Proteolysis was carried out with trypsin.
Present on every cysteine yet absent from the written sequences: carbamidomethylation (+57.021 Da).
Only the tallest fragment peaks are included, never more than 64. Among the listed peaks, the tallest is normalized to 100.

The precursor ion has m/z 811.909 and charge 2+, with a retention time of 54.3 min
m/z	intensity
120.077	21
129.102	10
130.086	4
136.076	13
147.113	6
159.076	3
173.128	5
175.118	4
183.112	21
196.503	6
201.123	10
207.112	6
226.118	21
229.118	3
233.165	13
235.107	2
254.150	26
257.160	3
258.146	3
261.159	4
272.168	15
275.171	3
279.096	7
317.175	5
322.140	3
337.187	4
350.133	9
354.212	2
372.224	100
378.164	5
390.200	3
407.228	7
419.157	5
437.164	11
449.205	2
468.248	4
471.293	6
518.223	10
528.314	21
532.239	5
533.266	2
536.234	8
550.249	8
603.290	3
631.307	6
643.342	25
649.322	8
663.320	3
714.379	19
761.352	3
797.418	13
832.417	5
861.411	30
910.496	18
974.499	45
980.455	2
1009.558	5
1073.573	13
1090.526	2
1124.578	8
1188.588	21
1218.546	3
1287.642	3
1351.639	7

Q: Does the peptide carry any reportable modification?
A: Yes, the peptide has oxidation on M8 and deamidation on N10.

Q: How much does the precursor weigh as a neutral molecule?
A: 1621.803 Da, where the mass equals 2 times (m/z − 1.00728).

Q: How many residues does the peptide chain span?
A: 15 residues.

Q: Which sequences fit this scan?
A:
#1 ISAYDVIM[Oxidation]AN[Deamidated]GVPQK 0.99

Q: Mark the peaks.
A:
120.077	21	none
129.102	10	y1-H2O+
130.086	4	y1-NH3+
136.076	13	immonium Y
147.113	6	y1+
159.076	3	int SA
173.128	5	a2+
175.118	4	none
183.112	21	b2-H2O+
196.503	6	none
201.123	10	b2+
207.112	6	int AY-CO
226.118	21	int PQ
229.118	3	none
233.165	13	none
235.107	2	int AY
254.150	26	b3-H2O+
257.160	3	y2-H2O+
258.146	3	y2-NH3+
261.159	4	none
272.168	15	none
275.171	3	y2+
279.096	7	int YD
317.175	5	none
322.140	3	int SAY
337.187	4	none
350.133	9	int AYD
354.212	2	y3-H2O+
372.224	100	y3+
378.164	5	int YDV
390.200	3	none
407.228	7	none
419.157	5	none
437.164	11	int SAYD
449.205	2	int AYDV
468.248	4	none
471.293	6	y4+
518.223	10	none
528.314	21	y5+
532.239	5	b5-H2O+
533.266	2	none
536.234	8	none
550.249	8	b5+
603.290	3	none
631.307	6	b6-H2O+
643.342	25	y6+
649.322	8	b6+
663.320	3	none
714.379	19	y7+
761.352	3	none
797.418	13	y8-CH4SO+
832.417	5	none
861.411	30	y8+
910.496	18	y9-CH4SO+
974.499	45	y9+
980.455	2	none
1009.558	5	none
1073.573	13	y10+
1090.526	2	none
1124.578	8	none
1188.588	21	y11+
1218.546	3	none
1287.642	3	none
1351.639	7	none

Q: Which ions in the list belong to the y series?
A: y1, y2, y3, y4, y5, y6, y7, y8, y9, y10 and y11.

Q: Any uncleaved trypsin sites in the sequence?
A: There are none.

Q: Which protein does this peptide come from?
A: Phosphoribosylaminoimidazole-succinocarboxamide synthase (SMACR_02892, A0A8S8ZIL8), residues 41 to 55.

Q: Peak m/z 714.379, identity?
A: The ion at m/z 714.379 is y7+, corresponding to the last 7 residues (ANGVPQK), charge 1+.